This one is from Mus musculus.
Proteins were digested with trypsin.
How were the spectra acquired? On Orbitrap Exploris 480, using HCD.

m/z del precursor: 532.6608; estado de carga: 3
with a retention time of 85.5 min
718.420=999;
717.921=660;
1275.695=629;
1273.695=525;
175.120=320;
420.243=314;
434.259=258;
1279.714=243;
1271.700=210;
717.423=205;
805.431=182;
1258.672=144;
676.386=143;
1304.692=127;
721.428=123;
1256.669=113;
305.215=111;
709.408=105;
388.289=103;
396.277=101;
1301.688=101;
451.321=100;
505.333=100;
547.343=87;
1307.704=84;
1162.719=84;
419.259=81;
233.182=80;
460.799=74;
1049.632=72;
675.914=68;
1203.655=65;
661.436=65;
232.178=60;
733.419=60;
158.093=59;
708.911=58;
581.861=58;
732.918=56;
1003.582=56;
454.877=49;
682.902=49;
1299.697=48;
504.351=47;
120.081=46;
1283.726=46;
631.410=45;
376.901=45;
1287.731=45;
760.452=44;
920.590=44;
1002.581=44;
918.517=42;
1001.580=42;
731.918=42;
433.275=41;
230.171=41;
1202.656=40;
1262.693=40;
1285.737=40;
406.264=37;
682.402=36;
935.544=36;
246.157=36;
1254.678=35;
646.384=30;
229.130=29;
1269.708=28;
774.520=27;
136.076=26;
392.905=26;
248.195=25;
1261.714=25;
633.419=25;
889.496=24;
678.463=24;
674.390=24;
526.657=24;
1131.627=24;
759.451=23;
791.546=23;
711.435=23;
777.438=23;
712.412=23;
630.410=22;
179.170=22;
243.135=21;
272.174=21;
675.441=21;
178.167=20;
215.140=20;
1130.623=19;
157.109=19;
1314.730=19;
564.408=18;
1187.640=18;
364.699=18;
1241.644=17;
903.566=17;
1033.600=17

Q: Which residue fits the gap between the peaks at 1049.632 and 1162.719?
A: Difference 113.087, in line with leucine or isoleucine (L/I) (residue mass 113.084).

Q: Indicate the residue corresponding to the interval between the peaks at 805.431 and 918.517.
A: Gap 113.086: leucine or isoleucine (L/I), residue mass 113.084.

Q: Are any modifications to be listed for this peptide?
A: Yes: a TMTpro tag on the N-terminus and a TMTpro tag on K6.

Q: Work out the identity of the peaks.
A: 157.109 (y1-H2O), 158.093 (y1-NH3), 175.120 (y1), 229.130 (y2-NH3), 246.157 (y2), 305.215 (intact tag), 396.277 (y4++), 406.264 (a1), 434.259 (b1), 460.799 (y5++), 526.657 (parent-H2O+++), 547.343 (b2), 581.861 (y7++), 661.436 (y3-NH3), 675.441 (internal ELK(tmtpro)), 675.914 (b6++), 676.386 (b3), 678.463 (y3), 711.435 (b7++), 774.520 (y4-NH3), 777.438 (a4), 791.546 (y4), 805.431 (b4), 903.566 (y5-NH3), 918.517 (b5), 920.590 (y5), 1049.632 (y6), 1162.719 (y7)

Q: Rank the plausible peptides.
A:
- (tmtpro)-ELEELK(tmtpro)AR | 0.99

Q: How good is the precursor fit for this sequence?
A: Theoretical m/z = 532.6586, thus error = +4.1 ppm.

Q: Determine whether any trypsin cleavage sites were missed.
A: It contains 1, located after K6.

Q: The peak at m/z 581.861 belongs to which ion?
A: The ion observed at m/z 581.861 is y7++. It represents the last 7 residues (LEELKAR), charge 2+.

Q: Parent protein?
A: Nuclear pore complex protein Nup214 (Nup214, Q80U93), residues 710 to 717.